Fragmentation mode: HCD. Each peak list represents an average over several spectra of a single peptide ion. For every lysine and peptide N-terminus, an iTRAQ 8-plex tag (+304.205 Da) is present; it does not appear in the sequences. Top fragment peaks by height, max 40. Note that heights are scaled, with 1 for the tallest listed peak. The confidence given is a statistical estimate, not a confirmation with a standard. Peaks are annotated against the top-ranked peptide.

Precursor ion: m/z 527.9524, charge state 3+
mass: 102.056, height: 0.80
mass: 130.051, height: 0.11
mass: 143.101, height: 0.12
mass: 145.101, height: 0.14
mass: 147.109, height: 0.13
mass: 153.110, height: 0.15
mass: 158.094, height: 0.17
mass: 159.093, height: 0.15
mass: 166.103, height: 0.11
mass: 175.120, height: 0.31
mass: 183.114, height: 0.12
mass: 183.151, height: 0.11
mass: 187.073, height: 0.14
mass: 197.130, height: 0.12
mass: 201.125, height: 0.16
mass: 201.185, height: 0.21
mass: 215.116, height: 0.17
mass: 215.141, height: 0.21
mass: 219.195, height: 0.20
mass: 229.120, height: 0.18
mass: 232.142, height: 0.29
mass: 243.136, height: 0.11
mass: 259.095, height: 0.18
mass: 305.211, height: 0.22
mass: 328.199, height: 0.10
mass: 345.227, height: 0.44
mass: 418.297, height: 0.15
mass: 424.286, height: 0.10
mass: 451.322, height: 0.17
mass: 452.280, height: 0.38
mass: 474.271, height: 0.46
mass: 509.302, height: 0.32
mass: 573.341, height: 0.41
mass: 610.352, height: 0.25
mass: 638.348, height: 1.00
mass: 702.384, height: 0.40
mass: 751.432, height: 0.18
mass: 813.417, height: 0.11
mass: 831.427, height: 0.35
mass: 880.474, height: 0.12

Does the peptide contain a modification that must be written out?
No, none to report.

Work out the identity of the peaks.
102.056 immonium E; 158.094 y1-NH3; 175.120 y1; 187.073 GE internal; 201.125 EV-CO internal; 215.116 y2-NH3; 215.141 EI-CO internal; 229.120 EV internal; 232.142 y2; 243.136 EI internal; 259.095 EE internal; 305.211 whole tag; 328.199 y3-NH3; 345.227 y3; 424.286 a1; 452.280 b1; 474.271 y4; 509.302 b2; 573.341 y5; 610.352 a3; 638.348 b3; 702.384 y6; 751.432 b4; 813.417 y7-H2O; 831.427 y7; 880.474 b5

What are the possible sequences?
FGEIEEVELGR [0.99]